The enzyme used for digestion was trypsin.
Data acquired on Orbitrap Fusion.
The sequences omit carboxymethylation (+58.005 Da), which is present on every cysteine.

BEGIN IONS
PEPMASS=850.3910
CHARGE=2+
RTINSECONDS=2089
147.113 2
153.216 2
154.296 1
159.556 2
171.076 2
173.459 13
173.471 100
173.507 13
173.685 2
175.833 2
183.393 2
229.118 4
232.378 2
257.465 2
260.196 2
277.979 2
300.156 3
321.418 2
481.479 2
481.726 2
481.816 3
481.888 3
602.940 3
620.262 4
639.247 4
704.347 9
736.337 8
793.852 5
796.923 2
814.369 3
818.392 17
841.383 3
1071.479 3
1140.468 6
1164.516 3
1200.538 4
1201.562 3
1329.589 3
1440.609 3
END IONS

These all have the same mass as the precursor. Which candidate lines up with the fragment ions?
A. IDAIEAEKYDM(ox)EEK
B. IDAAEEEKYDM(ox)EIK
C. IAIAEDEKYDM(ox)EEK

Option B.

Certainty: very high
Peak assignments:
147.113,y1
229.118,b2
260.196,y2
300.156,b3
736.337,y12 2+
793.852,y13 2+
814.369,y6
818.392,precursor-CH4SO 2+
841.383,precursor-H2O 2+
1164.516,b10
1200.538,y9
1329.589,y10
1440.609,b12